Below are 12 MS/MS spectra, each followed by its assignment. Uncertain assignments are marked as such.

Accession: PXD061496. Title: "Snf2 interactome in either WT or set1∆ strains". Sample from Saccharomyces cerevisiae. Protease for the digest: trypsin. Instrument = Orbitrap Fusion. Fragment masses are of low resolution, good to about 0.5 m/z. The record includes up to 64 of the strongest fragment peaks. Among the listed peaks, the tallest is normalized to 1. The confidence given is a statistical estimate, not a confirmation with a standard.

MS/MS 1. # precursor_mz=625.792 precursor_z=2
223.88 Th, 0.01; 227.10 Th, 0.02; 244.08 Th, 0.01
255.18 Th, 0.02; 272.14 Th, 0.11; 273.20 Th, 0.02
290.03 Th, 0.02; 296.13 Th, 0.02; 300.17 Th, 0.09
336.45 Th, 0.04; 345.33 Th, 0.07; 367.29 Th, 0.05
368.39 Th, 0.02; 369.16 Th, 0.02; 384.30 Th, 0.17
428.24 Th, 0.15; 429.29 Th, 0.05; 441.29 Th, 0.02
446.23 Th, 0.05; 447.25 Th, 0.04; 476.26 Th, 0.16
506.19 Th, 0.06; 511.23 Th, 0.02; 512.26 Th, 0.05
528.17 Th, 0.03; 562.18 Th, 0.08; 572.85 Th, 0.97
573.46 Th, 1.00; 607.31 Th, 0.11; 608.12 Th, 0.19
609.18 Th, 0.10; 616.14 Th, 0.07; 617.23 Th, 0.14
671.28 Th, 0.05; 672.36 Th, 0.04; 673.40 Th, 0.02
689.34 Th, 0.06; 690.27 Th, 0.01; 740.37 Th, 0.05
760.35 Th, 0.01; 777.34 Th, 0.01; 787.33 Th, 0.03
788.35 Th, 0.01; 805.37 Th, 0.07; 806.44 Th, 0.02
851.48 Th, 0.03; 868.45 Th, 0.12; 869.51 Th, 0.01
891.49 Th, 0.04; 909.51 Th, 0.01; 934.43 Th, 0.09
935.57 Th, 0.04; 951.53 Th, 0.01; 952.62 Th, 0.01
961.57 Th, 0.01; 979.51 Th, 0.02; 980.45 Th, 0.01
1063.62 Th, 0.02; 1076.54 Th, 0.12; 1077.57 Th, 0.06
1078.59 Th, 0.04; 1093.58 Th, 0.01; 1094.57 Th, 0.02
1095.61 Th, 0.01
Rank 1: [Carbamidomethyl]-LEFDQDRDR
Estimated probability: 65%
Not ruled out: LE[Carbamidomethyl]FDQDRDR (10%); anything else (25%)
Localization is not certain.
Annotation (first sequence): y2+ (290.03) | y3+ (446.23) | y5+ (689.34) | y5++ (345.33) | y7++ (476.26) | b2+ (300.17) | b3+ (447.25) | b4+ (562.18) | b6+ (805.37) | b8+ (1076.54) | y3-H2O+ (428.24) | y5-H2O+ (671.28) | y7-NH3+ (934.43) | a2+ or y2-H2O+ (272.14) | b6+ 13C (806.44) | y7-NH3+ 13C (935.57) | b8+ 13C (1077.57)

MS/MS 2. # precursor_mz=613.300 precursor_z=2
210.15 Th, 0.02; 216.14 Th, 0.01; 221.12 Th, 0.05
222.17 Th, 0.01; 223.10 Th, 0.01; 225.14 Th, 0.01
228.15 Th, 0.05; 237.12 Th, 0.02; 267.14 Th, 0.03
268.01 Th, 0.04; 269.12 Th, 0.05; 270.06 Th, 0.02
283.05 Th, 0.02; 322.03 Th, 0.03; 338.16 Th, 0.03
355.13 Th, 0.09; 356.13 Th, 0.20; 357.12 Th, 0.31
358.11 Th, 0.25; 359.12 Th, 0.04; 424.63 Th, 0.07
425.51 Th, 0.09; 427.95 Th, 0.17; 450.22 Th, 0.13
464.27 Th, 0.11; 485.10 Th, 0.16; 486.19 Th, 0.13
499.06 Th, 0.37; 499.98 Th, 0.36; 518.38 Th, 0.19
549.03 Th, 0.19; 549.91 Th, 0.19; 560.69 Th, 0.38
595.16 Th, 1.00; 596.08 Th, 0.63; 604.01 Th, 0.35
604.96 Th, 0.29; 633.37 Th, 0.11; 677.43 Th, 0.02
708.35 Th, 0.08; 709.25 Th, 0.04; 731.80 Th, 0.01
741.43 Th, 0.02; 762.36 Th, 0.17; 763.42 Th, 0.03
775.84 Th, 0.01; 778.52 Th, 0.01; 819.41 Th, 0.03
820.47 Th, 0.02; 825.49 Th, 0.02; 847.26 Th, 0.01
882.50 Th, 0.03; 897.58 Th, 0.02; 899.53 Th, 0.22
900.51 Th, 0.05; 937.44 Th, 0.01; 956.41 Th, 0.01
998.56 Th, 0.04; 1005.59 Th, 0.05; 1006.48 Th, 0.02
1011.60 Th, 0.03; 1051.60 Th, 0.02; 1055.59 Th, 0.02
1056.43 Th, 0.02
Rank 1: [Carbamidomethyl]-LGVHEDTQNR
Estimated probability: 80%
Not ruled out: anything else (20%)
Annotation: y4+ (518.38) | y5+ (633.37) | y6+ (762.36) | y7+ (899.53) | y7++ (450.22) | y8+ (998.56) | y9+ (1055.59) | b2+ (228.15) | b4+ (464.27) | b6+ (708.35) | b8+ (937.44) | b9+ (1051.60) | y7-NH3+ (882.50) | b2-H2O+ (210.15) | precursor-H2O++ (604.01) | b6+ 13C (709.25) | y6+ 13C (763.42) | y7+ 13C (900.51) | y9+ 13C (1056.43)

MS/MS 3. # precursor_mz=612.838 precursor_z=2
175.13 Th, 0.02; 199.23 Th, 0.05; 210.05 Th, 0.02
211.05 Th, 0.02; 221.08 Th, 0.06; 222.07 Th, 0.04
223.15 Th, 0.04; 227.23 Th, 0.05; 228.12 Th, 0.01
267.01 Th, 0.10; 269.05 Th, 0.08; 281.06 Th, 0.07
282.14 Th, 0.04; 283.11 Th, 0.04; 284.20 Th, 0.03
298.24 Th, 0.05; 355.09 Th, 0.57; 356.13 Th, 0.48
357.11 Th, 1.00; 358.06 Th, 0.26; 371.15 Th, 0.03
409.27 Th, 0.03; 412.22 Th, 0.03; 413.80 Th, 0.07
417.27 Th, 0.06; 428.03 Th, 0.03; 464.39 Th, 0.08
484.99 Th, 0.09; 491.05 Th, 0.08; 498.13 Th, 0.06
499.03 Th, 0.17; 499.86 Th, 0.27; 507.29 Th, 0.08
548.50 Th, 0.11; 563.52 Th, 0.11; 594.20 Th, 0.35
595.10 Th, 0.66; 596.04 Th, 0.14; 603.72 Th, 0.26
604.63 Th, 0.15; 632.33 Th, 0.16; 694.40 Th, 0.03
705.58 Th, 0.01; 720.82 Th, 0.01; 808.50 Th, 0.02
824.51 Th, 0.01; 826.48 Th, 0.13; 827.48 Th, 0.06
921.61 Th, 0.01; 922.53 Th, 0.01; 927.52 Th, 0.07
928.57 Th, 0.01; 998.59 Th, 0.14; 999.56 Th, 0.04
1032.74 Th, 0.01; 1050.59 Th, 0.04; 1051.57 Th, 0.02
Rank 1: LIATH[Carbamidomethyl]TNLER
Estimated probability: 75%
Not ruled out: anything else (25%)
Annotation: y1+ (175.13) | y3+ (417.27) | y5+ (632.33) | y6+ (826.48) | y6++ (413.80) | y7+ (927.52) | y7++ (464.39) | y8+ (998.59) | y8++ (499.86) | b2+ (227.23) | b3+ (298.24) | b6+ (694.40) | b8+ (921.61) | b9+ (1050.59) | a2+ (199.23) | precursor-H2O++ (603.72) | y6+ 13C (827.48) | y7+ 13C (928.57) | y8+ 13C (999.56) | b9+ 13C (1051.57)

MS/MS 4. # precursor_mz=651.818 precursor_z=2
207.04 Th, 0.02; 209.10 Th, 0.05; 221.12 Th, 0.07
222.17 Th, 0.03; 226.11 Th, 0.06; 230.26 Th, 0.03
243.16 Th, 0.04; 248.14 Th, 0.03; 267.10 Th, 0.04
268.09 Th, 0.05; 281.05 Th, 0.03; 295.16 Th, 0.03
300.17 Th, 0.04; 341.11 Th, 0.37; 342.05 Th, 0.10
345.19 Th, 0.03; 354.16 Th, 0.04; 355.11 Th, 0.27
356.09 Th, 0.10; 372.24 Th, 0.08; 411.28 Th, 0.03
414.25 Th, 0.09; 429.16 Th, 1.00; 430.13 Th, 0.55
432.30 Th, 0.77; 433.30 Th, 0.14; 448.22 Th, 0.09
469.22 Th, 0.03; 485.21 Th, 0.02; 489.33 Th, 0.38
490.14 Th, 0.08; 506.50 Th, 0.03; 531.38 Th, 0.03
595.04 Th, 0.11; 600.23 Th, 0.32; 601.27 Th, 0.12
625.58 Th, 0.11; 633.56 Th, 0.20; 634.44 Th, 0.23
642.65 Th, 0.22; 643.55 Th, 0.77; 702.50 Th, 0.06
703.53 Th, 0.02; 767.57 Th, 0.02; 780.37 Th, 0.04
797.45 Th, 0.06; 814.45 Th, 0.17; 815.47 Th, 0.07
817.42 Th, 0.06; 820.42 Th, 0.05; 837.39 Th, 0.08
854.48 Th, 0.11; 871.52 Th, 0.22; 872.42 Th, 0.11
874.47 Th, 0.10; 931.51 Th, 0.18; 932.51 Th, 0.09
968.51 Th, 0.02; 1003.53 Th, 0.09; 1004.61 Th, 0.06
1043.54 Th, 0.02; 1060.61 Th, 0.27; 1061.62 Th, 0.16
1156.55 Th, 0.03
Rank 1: unidentified

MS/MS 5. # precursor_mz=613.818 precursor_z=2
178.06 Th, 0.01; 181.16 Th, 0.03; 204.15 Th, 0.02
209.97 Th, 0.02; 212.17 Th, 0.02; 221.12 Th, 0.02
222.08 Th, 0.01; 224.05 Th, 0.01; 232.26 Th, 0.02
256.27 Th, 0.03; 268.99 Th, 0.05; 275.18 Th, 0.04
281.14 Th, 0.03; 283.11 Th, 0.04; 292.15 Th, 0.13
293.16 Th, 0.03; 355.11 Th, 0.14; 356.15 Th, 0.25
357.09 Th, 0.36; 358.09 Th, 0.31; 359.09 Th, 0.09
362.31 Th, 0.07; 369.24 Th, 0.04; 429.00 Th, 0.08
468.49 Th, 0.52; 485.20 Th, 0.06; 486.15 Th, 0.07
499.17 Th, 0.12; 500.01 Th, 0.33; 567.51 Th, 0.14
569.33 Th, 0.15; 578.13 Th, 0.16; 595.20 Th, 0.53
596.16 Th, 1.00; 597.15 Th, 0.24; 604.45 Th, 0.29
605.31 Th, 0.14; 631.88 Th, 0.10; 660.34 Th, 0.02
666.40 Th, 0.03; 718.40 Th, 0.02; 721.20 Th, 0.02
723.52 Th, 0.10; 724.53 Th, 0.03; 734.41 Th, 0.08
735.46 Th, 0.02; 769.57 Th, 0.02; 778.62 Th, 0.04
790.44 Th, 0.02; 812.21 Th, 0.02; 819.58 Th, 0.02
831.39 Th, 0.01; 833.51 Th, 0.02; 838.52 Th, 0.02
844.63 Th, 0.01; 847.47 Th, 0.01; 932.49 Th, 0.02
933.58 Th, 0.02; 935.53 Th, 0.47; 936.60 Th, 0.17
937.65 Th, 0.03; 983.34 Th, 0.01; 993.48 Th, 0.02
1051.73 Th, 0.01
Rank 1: YQPDGVVVH[Carbamidomethyl]R
Estimated probability: 70%
Not ruled out: anything else (30%)
Annotation: y2+ (369.24) | y4+ (567.51) | y5+ (666.40) | y6+ (723.52) | y6++ (362.31) | y8+ (935.53) | b2+ (292.15) | b2-NH3+ (275.18) | b4-H2O+ (486.15) | y3+ or y8++ (468.49) | y6+ 13C (724.53) | y8+ 13C (936.60)

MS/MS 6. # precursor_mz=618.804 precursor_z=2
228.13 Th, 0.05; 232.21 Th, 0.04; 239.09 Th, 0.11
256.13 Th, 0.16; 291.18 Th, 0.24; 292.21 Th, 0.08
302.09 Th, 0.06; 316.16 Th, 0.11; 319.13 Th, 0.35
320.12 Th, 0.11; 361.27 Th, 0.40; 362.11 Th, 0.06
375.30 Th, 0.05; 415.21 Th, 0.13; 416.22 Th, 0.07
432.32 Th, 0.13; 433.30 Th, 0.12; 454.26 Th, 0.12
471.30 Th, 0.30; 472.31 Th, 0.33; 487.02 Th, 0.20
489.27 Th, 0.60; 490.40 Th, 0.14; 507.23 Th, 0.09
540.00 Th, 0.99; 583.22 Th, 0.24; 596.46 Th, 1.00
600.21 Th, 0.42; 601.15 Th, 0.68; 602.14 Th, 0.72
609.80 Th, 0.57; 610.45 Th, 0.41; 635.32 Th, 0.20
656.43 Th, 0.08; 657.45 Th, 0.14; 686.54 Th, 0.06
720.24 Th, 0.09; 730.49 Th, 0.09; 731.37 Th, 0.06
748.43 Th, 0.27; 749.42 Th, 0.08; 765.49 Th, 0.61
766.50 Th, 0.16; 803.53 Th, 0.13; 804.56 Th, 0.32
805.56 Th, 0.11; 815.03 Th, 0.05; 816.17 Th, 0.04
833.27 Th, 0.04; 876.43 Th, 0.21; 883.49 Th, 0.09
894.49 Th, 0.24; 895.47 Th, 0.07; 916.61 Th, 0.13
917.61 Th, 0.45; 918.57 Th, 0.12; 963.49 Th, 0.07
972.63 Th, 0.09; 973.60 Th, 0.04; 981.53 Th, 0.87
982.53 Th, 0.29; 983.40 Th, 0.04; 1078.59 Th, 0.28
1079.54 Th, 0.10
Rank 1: [Carbamidomethyl]-TPSEYIQWR
Estimated probability: 70%
Not ruled out: anything else (30%)
Annotation: y2+ (361.27) | y3+ (489.27) | y5+ (765.49) | y6+ (894.49) | y7+ (981.53) | y8+ (1078.59) | y8++ (540.00) | b2+ (256.13) | b4+ (472.31) | b5+ (635.32) | b6+ (748.43) | b7+ (876.43) | y3-H2O+ (471.30) | y7-H2O+ (963.49) | b4-H2O+ (454.26) | b6-H2O+ (730.49) | a2+ (228.13) | precursor-H2O++ (609.80) | y2+ 13C (362.11) | y3+ 13C (490.40) | b6+ 13C (749.42) | y5+ 13C (766.50) | y6+ 13C (895.47) | y7+ 13C (982.53) | y8+ 13C (1079.54)

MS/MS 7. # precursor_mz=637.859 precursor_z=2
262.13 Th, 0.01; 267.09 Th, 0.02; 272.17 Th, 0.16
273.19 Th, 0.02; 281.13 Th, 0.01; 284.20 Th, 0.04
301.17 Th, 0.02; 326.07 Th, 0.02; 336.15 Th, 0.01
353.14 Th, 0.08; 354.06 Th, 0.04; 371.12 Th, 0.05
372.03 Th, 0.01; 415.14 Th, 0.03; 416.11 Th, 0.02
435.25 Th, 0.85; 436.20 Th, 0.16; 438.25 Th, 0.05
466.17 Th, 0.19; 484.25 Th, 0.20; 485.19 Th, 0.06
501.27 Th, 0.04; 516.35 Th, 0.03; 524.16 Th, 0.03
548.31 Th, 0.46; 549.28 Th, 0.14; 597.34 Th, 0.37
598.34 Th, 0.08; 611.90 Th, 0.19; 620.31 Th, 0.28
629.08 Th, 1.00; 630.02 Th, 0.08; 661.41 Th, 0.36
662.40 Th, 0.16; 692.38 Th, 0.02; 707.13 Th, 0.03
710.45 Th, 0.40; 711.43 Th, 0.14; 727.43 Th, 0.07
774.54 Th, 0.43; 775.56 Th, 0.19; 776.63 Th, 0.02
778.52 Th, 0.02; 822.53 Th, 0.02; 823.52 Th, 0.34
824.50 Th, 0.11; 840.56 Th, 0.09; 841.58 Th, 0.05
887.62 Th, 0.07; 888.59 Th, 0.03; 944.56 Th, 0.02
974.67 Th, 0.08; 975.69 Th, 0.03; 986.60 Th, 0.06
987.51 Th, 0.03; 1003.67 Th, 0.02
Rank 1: QD[Carbamidomethyl]SILIIYPR
Estimated probability: 70%
Not ruled out: anything else (30%)
Annotation: y2+ (272.17) | y3+ (435.25) | y4+ (548.31) | y5+ (661.41) | y6+ (774.54) | y7+ (887.62) | y8+ (974.67) | b2+ (301.17) | b4+ (501.27) | b6+ (727.43) | b7+ (840.56) | b8+ (1003.67) | b2-NH3+ (284.20) | b3-NH3+ (371.12) | b4-NH3+ (484.25) | b5-NH3+ (597.34) | b7-H2O+ (822.53) | b7-NH3+ (823.52) | b8-NH3+ (986.60) | precursor-H2O++ (629.08) | b3-NH3+ 13C (372.03) | y3+ 13C (436.20) | b4-NH3+ 13C (485.19) | y4+ 13C (549.28) | b5-NH3+ 13C (598.34) | y5+ 13C (662.40) | y6+ 13C (775.56) | b7-NH3+ 13C (824.50) | b7+ 13C (841.58) | y7+ 13C (888.59) | y8+ 13C (975.69) | b8-NH3+ 13C (987.51)

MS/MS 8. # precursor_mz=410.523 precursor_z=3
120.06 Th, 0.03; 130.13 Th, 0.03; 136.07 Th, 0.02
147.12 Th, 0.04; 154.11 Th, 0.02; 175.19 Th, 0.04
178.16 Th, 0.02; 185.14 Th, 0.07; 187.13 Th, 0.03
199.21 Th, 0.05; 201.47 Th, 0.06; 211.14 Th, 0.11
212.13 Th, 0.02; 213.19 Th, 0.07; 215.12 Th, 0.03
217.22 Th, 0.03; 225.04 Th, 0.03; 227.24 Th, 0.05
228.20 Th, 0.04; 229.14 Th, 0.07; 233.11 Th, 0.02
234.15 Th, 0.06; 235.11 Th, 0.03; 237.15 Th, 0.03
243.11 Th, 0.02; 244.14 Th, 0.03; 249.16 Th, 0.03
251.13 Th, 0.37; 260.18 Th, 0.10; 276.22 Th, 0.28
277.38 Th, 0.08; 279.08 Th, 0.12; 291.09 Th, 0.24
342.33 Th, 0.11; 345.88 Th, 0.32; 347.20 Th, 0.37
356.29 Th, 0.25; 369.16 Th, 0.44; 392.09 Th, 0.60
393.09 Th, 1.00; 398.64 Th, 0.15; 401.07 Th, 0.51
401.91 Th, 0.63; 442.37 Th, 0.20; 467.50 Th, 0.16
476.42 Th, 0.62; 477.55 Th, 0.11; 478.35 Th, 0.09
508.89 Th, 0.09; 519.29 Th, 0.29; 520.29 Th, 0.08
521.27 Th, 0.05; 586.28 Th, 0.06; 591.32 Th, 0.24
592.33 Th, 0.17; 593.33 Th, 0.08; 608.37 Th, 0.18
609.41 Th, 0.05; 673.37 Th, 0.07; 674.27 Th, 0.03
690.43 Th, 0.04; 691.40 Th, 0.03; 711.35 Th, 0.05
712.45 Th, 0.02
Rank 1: DYRFED[Carbamidomethyl]ATR
Estimated probability: 90%
Annotation: y1+ (175.19) | y2+ (276.22) | y3+ (347.20) | y4+ (519.29) | y4++ (260.18) | y6++ (398.64) | y7++ (476.42) | b2+ (279.08) | b5+ (711.35) | b5++ (356.29) | b6++ (442.37) | a2+ (251.13) | Imm-F (120.06) | Imm-Y (136.07) | y4+ 13C (520.29) | b5+ 13C (712.45)

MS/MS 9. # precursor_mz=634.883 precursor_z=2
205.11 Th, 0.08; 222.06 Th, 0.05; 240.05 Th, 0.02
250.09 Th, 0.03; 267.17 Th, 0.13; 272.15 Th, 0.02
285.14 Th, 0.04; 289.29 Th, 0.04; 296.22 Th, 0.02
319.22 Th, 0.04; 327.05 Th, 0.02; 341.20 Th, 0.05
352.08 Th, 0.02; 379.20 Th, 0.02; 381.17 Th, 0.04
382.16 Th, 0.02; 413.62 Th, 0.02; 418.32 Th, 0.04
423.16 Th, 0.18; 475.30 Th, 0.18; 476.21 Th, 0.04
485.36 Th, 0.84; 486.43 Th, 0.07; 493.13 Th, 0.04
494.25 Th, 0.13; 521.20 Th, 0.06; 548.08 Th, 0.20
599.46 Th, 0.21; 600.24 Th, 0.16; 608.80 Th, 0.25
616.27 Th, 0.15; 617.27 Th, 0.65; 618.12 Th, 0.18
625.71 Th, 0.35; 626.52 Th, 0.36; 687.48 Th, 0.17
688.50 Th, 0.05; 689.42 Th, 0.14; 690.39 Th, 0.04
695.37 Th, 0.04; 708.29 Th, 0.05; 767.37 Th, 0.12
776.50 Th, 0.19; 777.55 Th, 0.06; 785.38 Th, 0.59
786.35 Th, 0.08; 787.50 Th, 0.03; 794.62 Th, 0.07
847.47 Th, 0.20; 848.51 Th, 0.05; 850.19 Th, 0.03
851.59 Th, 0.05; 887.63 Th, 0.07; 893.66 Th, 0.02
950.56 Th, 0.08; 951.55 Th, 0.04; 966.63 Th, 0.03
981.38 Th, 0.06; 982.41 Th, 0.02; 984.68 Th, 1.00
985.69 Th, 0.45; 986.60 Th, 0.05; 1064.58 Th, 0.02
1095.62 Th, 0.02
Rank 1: [Formyl]-KQPSILVGGTLK
Estimated probability: 70%
Not ruled out: K[Formyl]QPSILVGGTLK (15%); anything else (15%)
Localization is not certain.
Annotation (first sequence): y4+ (418.32) | y5+ (475.30) | y7+ (687.48) | y9+ (887.63) | y10+ (984.68) | b2+ (285.14) | b6+ (695.37) | b7+ (794.62) | b8+ (851.59) | y10-H2O+ (966.63) | y11-NH3+ (1095.62) | y11-H2O++ (548.08) | b2-H2O+ (267.17) | b7-H2O+ (776.50) | precursor-H2O++ (625.71) | y5+ 13C (476.21) | y7+ 13C (688.50) | y10+ 13C (985.69)

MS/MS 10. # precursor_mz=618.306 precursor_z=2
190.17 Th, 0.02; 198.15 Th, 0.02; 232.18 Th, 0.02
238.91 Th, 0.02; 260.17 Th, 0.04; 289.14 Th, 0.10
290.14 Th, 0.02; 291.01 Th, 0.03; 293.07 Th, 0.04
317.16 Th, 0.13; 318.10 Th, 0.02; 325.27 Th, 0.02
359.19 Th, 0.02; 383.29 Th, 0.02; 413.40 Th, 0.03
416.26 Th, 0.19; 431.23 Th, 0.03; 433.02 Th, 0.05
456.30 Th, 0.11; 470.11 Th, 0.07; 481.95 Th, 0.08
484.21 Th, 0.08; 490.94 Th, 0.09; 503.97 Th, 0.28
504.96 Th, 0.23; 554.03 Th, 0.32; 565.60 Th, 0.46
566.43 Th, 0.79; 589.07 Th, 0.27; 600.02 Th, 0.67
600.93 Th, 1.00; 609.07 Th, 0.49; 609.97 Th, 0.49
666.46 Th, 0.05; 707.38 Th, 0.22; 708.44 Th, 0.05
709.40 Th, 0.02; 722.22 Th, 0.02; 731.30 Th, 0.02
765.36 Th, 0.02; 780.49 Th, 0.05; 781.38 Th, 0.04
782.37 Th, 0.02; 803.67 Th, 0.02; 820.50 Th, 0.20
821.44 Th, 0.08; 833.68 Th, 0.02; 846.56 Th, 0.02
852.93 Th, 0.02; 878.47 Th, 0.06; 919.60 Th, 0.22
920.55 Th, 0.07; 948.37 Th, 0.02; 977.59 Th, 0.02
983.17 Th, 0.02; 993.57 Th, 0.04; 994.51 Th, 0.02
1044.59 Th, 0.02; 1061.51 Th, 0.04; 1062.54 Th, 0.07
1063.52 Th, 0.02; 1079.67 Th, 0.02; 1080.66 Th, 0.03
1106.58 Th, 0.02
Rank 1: [Carbamidomethyl]-C[Carbamidomethyl]VVIHNGSHR
Estimated probability: 60%
Not ruled out: anything else (40%)
Annotation: y4+ (456.30) | y6+ (707.38) | y7+ (820.50) | y8+ (919.60) | b2+ (317.16) | b3+ (416.26) | b5+ (666.46) | b6+ (780.49) | b9+ (1061.51) | b9-NH3+ (1044.59) | a1+ (190.17) | a2+ (289.14) | precursor-H2O++ (609.07) | y6+ 13C (708.44) | y7+ 13C (821.44) | y8+ 13C (920.55)

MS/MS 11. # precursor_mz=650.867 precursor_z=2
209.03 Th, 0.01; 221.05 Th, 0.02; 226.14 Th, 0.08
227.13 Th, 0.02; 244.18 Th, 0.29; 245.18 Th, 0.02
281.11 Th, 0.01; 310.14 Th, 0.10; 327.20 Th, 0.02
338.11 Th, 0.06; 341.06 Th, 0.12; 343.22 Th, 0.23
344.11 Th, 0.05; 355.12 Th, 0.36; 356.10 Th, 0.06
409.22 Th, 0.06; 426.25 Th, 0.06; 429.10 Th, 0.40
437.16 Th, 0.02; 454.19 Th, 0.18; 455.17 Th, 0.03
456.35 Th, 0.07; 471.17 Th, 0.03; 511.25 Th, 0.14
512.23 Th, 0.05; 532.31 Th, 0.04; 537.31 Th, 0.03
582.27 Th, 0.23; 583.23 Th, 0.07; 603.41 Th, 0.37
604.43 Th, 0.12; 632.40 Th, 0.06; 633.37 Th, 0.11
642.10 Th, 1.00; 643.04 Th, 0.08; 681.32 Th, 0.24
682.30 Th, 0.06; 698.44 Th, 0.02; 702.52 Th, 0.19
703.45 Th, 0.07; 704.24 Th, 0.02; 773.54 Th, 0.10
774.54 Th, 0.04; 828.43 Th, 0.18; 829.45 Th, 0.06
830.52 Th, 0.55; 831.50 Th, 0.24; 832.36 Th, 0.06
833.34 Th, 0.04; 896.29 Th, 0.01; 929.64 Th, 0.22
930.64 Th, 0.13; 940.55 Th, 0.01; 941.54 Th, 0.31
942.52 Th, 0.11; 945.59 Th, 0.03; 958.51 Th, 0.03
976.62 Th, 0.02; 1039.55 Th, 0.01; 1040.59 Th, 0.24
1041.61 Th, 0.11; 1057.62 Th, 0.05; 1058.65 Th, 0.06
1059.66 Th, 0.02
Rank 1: QGE[Carbamidomethyl]VGAVFIVPK
Estimated probability: 60%
Not ruled out: [Carbamidomethyl]-QGEVGAVFIVPK (5%); anything else (35%)
Localization is not certain.
Annotation (first sequence): y2+ (244.18) | y3+ (343.22) | y4+ (456.35) | y5+ (603.41) | y6+ (702.52) | y7+ (773.54) | y8+ (830.52) | y9+ (929.64) | b4+ (471.17) | b7+ (698.44) | b9+ (958.51) | b10+ (1057.62) | y2-H2O+ (226.14) | b3-NH3+ (355.12) | b4-NH3+ (454.19) | b5-NH3+ (511.25) | b6-NH3+ (582.27) | b7-NH3+ (681.32) | b8-NH3+ (828.43) | b9-H2O+ (940.55) | b9-NH3+ (941.54) | b10-H2O+ (1039.55) | b10-NH3+ (1040.59) | precursor-H2O++ (642.10) | b3-NH3+ 13C (356.10) | b4-NH3+ 13C (455.17) | b5-NH3+ 13C (512.23) | b6-NH3+ 13C (583.23) | y5+ 13C (604.43) | b7-NH3+ 13C (682.30) | y6+ 13C (703.45) | y7+ 13C (774.54) | b8-NH3+ 13C (829.45) | y8+ 13C (831.50) | y9+ 13C (930.64) | b9-NH3+ 13C (942.52) | b10-NH3+ 13C (1041.61)

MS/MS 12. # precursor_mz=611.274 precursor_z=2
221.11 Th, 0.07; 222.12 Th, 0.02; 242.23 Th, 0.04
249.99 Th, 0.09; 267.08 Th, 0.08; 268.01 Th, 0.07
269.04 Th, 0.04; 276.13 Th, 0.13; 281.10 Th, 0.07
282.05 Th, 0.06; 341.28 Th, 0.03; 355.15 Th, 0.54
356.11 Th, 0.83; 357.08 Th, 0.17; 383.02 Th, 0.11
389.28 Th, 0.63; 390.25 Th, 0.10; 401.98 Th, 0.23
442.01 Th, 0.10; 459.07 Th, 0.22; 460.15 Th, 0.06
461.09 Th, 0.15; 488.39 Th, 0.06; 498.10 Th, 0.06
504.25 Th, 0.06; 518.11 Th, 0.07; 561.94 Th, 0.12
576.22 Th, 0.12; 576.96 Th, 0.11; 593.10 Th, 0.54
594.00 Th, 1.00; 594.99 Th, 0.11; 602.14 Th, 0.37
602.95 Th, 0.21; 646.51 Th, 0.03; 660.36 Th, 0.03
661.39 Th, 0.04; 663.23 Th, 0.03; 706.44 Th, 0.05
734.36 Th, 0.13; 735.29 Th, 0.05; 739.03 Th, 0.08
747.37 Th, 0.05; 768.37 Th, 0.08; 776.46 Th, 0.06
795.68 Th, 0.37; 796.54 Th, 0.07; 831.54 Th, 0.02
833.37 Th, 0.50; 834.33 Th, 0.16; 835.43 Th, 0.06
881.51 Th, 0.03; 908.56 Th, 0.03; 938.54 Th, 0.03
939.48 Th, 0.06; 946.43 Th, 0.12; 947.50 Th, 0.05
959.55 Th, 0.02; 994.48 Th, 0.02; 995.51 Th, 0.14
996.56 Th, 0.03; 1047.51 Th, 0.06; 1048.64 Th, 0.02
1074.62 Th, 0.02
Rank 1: [Formyl]-NDEEM[Oxidation]AVLTR
Estimated probability: 80%
Not ruled out: anything else (20%)
Annotation: y2+ (276.13) | y3+ (389.28) | y4+ (488.39) | y6+ (706.44) | b5+ (663.23) | b6+ (734.36) | b7+ (833.37) | b8+ (946.43) | b9+ (1047.51) | b4-H2O+ (498.10) | precursor-H2O++ (602.14) | y3+ 13C (390.25) | b6+ 13C (735.29) | b7+ 13C (834.33) | b9+ 13C (1048.64)